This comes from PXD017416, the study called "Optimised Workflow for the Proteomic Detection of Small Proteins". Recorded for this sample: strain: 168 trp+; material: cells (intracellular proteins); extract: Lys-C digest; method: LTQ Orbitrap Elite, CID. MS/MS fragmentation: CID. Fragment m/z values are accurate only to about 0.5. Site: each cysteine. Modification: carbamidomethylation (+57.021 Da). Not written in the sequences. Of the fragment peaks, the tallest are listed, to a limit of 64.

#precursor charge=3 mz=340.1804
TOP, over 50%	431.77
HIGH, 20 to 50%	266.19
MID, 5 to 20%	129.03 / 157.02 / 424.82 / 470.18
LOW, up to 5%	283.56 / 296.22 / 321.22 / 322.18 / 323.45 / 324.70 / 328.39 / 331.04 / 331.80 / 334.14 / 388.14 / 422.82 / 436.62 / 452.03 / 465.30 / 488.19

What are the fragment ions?
a2: 129.03
y4 2+: 266.19
y7 2+: 431.77
b5-H2O: 470.18

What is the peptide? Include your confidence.
GVSEDTRVR
Probability: 99%

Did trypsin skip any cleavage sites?
Count: 1. Location: after R7.